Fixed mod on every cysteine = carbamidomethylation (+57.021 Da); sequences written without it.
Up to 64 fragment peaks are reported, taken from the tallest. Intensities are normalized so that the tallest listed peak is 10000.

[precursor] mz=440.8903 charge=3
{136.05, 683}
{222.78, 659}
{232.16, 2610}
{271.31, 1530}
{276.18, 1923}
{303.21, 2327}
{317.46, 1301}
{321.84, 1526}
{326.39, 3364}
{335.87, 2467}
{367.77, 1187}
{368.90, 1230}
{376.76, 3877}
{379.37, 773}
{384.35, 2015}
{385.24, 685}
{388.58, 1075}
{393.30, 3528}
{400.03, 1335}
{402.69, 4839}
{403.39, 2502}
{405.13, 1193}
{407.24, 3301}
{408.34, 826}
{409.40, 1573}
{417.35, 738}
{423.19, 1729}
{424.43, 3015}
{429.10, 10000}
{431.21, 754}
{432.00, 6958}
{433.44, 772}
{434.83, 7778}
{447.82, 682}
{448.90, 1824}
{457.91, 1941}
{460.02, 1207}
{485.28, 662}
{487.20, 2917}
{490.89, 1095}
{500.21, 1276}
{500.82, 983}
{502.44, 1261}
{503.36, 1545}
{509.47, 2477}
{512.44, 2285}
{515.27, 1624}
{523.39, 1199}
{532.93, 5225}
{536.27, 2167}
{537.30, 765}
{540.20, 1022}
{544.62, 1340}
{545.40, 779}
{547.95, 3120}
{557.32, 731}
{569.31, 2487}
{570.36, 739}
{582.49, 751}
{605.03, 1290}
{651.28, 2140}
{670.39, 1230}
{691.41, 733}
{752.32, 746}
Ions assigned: 276.18 is y2 +TR; 407.24 is y3 +M; 536.27 is y4 +E; 651.28 is y5 +D; 326.39 is y5(2+); 752.32 is y6 +T; 376.76 is y6(2+); 433.44 is y7(2+) +L; 569.31 is b5; 670.39 is b6 +T; 335.87 is b6(2+); 393.30 is b7(2+) +D; 457.91 is b8(2+) +E; 523.39 is b9(2+) +M; 384.35 is b7-H2O(2+); 448.90 is b8-H2O(2+); 434.83 is p-H2O(3+); 408.34 is y3 M+1; 537.30 is y4 M+1; 570.36 is b5 M+1
Assignment: LRDALTDEMTR, probability 99%
Mods: none | Formula: C53H93N17O20S | Explained intensity: 35% | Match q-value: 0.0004 | Protein match: Uncharacterized protein (CHLRE_09g396438v5, A0A2K3DEL6) | Taxon: Chlamydomonas reinhardtii | Stretches of unproven order: L1-A4, T10-R11

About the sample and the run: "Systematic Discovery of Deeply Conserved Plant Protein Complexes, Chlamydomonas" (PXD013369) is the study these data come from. The sample derives from Chlamydomonas reinhardtii. Co-fractionation mass spectrometry (CF-MS) of Chlamydomonas reinhardtii native protein extracts, used to find conserved plant protein complexes. Whole-organism extract of strain UTEX 90 was separated by size exclusion and by ion exchange chromatography. An attempted nuclear extract of the cell-wall-less strain UTEX 2337 was separated by size exclusion. Each fraction was analysed by LC-MS/MS. Sample conditions: run type: fraction series; strain: UTEX 2337 (cell wall-less); material: whole cells; extract: nuclear extract (CelLytic PN kit); method: size exclusion fractionation (BioSep-SEC-s4000), Orbitrap Fusion; fraction: 27. Protease: trypsin. Fragments were measured at unit resolution, so match them within 0.5 m/z.